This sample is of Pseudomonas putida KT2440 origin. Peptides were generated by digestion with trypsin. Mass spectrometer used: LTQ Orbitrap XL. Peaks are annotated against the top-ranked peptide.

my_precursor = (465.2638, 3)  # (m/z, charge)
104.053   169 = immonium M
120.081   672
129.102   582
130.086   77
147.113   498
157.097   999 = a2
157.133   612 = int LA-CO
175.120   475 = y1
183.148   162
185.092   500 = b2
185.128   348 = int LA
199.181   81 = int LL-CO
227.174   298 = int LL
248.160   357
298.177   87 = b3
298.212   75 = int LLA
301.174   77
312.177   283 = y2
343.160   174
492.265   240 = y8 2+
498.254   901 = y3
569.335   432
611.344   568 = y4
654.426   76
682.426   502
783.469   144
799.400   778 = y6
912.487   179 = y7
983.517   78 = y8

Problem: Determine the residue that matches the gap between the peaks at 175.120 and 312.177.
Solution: Gap 137.057: histidine (H), residue mass 137.059.

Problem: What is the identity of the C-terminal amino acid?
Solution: R (arginine).

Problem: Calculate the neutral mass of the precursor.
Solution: It is 1392.770 Da, since (m/z − 1.00728) × 3 gives that value.

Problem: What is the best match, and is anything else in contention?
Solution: SPLLALGMLWHR [almost certain]